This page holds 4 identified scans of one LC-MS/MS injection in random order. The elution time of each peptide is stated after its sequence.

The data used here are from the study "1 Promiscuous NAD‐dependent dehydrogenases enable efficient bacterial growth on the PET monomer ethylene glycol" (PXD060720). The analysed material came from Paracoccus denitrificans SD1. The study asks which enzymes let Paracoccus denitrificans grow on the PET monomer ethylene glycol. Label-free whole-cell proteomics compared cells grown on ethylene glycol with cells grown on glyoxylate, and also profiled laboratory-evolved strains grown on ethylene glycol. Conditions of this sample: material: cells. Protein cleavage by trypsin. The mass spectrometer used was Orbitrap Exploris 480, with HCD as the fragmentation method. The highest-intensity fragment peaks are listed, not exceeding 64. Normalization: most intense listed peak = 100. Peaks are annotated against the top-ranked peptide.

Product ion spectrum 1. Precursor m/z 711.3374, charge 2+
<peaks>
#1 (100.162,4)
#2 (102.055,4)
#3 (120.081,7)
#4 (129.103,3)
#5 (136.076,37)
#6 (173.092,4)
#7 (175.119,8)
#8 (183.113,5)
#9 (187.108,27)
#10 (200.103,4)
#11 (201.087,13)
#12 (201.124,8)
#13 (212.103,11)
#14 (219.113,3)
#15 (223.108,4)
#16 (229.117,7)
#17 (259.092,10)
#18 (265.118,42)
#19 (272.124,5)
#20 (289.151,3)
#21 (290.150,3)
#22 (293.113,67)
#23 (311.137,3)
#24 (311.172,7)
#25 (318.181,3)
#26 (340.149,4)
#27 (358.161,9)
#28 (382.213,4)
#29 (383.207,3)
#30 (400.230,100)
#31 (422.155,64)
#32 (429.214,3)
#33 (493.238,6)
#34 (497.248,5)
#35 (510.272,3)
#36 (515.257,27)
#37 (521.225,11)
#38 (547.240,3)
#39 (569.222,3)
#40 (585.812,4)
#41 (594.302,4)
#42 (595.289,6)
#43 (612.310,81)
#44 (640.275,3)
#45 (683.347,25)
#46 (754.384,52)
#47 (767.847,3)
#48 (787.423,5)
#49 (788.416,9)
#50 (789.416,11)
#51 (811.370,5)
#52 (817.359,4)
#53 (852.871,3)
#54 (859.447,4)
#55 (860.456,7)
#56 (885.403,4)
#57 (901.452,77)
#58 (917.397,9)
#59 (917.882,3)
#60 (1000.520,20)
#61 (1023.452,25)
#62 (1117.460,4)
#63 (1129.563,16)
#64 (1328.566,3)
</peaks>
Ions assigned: 175.119 (y1 +R), 400.230 (y4 +GPA), 515.257 (y5 +N(+0.98)), 612.310 (y6 +P), 683.347 (y7 +A), 754.384 (y8 +A), 901.452 (y9 +F), 1000.520 (y10 +V), 1129.563 (y11 +E), 293.113 (b2 +YE), 422.155 (b3 +E), 521.225 (b4 +V), 383.207 (y4-NH3), 595.289 (y6-NH3), 265.118 (a2), 201.124 (internal-EV-CO), 219.113 (internal-FA), 229.117 (internal-EV), 259.092 (internal-EE), 290.150 (internal-FAA), 318.181 (internal-VFA), 340.149 (internal-EEV-H2O), 358.161 (internal-EEV), 102.055 (imm E), 120.081 (imm F), 136.076 (imm Y)
Top hit: YEEVFAAPN(+0.98)GPAR - 0.99
Retention time: 42.5 min

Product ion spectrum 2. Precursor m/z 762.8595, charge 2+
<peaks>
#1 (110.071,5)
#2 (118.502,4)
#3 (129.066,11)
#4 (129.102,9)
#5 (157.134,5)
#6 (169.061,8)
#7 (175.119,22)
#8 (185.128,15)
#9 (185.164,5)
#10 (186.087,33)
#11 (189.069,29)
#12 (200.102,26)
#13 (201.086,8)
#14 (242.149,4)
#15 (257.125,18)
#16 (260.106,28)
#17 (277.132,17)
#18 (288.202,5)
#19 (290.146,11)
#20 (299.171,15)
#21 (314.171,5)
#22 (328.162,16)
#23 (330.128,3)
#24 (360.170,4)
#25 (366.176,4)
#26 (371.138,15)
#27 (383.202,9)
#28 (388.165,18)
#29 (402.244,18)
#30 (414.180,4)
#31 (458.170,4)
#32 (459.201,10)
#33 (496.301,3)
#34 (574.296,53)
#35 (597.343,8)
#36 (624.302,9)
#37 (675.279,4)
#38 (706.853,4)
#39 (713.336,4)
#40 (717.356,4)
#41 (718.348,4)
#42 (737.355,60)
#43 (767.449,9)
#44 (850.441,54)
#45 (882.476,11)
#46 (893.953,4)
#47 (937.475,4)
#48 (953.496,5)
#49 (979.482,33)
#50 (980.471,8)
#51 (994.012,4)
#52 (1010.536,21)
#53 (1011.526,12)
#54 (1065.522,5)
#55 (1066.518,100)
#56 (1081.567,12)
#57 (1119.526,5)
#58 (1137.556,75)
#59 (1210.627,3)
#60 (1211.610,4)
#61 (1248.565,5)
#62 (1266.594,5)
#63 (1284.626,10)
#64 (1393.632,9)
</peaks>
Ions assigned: 175.119 (y1 +R), 288.202 (y2 +I), 402.244 (y3 +N), 574.296 (y5 +GN(+0.98)), 737.355 (y6 +Y), 850.441 (y7 +L), 979.482 (y8 +E), 1066.518 (y9 +S), 1137.556 (y10 +A), 189.069 (b2 +MG), 260.106 (b3 +A), 388.165 (b4 +Q), 459.201 (b5 +A), 675.279 (b7 +SE), 624.302 (y11-H2O^2+), 371.138 (b4-NH3), 360.170 (a4), 129.066 (internal-GA), 200.102 (internal-AQ), 257.125 (internal-GAQ), 328.162 (internal-GAQA)
Top hit: MGAQASELYGN(+0.98)NIR - 0.95
Retention time: 39.8 min

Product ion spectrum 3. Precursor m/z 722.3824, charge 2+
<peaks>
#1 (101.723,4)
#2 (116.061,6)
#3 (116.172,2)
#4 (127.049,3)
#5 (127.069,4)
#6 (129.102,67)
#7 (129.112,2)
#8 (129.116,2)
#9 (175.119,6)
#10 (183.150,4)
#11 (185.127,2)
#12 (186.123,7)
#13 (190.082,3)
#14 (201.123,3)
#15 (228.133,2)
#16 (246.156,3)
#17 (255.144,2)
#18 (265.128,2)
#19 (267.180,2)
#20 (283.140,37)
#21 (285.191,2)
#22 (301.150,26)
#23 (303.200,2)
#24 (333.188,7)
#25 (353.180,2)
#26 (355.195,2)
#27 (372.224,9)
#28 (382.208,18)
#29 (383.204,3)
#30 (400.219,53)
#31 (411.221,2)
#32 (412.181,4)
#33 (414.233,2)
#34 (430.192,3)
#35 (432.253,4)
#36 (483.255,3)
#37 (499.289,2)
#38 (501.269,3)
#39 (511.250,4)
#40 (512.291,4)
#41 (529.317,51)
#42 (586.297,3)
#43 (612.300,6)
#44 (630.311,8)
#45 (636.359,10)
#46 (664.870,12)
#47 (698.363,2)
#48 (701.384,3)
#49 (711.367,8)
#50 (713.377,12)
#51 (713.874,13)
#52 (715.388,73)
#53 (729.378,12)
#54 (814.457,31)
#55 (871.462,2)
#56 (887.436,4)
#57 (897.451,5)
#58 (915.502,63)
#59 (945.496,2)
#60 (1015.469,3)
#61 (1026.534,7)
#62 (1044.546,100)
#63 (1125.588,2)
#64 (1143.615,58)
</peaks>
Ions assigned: 175.119 (y1 +R), 246.156 (y2 +A), 333.188 (y3 +S), 432.253 (y4 +V), 715.388 (y6 +WP), 814.457 (y7 +V), 915.502 (y8 +T), 1044.546 (y9 +E), 1143.615 (y10 +V), 636.359 (y11^2+ +K), 664.870 (y12^2+ +G), 301.150 (b3 +N(+0.98)GK), 400.219 (b4 +V), 630.311 (b6 +ET), 729.378 (b7 +V), 698.363 (y6-NH3), 1026.534 (y9-H2O), 283.140 (b3-H2O), 382.208 (b4-H2O), 511.250 (b5-H2O), 612.300 (b6-H2O), 711.367 (b7-H2O), 897.451 (b8-H2O), 372.224 (a4), 701.384 (a7), 713.377 (p-H2O^2+), 713.874 (p-NH3^2+), 186.123 (internal-GK), 201.123 (internal-TV), 285.191 (internal-GKV), 355.195 (internal-PVSA), 414.233 (internal-GKVE)
Top hit: N(+0.98)GKVETVWPVSAR - 0.99
Retention time: 49.7 min

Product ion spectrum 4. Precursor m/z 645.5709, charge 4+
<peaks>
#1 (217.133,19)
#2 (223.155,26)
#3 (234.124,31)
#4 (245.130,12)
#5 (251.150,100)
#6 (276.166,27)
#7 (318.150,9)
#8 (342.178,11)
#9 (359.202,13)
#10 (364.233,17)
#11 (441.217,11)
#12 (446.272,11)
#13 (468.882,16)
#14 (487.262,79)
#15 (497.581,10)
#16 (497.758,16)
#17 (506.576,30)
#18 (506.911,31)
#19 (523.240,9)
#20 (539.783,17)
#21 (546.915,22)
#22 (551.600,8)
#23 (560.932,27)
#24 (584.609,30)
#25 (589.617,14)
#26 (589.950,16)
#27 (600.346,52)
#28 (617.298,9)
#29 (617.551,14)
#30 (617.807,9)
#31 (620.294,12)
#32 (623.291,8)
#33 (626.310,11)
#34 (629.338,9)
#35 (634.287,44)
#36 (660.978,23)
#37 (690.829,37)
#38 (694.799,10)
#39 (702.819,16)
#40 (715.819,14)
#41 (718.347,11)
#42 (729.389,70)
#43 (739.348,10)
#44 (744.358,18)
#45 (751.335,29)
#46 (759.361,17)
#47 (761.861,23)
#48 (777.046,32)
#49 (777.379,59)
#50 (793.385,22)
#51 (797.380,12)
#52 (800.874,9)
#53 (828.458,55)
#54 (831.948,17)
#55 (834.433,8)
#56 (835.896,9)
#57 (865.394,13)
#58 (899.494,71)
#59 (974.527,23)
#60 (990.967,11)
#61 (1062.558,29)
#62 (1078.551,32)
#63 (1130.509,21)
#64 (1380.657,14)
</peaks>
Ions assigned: 359.202 (y3 +PSR), 487.262 (y5 +GA), 600.346 (y6 +I), 729.389 (y7 +E), 828.458 (y8 +V), 899.494 (y9 +A), 1062.558 (y10 +Y), 793.385 (y15^2+), 739.348 (y20^3+), 777.046 (y21^3+ +I), 251.150 (b2 +LH), 364.233 (b3 +I), 497.758 (b8^2+), 626.310 (b11^2+ +GEA), 1380.657 (b12 +E), 690.829 (b12^2+), 759.361 (b13^2+ +H), 506.576 (b13^3+), 560.932 (b14^3+ +Y), 584.609 (b15^3+ +A), 342.178 (y3-NH3), 617.298 (b11-H2O^2+), 223.155 (a2), 506.911 (b13^3+ isotope), 777.379 (y21^3+ isotope)
Top hit: LHIFRPDN(+0.98)GEAEHYAVEIGAPSR - 0.95
Retention time: 58.3 min